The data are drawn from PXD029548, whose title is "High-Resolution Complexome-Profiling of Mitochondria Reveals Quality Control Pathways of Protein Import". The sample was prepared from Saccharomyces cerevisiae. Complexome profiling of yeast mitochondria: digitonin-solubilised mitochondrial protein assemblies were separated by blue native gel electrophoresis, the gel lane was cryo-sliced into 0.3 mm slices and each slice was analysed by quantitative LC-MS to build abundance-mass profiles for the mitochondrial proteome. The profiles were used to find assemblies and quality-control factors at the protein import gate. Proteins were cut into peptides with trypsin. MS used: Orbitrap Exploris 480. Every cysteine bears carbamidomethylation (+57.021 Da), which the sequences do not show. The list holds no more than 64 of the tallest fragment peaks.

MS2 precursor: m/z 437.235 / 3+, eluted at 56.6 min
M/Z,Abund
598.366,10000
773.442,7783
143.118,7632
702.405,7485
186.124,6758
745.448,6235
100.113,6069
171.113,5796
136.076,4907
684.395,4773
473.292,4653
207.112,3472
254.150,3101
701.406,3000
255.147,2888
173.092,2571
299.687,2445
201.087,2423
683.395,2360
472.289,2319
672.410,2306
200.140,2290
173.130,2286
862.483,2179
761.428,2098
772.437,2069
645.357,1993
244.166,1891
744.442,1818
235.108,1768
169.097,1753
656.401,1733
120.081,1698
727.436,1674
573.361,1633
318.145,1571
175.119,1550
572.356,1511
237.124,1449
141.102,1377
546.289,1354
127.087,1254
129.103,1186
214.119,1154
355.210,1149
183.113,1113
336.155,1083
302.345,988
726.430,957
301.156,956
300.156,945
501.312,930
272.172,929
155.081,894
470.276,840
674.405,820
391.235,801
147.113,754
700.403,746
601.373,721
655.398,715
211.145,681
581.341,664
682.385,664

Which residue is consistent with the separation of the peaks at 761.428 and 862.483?
A difference of 101.055 is observed; it matches threonine (T), residue mass 101.048.

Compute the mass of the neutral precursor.
It comes to 1308.683 Da, via (m/z − 1.00728) × 3.

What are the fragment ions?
{"y1": 147.11, "y2": 244.17, "y4": 501.31, "y5": 598.37, "y5^2": 299.69, "y6": 761.43, "y7": 862.48, "b2": 214.12, "y1-H2O": 129.10, "y5-NH3": 581.34, "a2": 186.12, "int(SFT-H2O)": 318.15, "int(SFT)": 336.16, "int(PTR)": 355.21, "immonium F": 120.08, "immonium Y": 136.08}

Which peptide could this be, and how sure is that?
1. NVSFTYPTRPK	99%

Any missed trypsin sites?
None present.

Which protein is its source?
ATP-dependent permease MDL1, mitochondrial (MDL1, P33310), residues 436 to 446.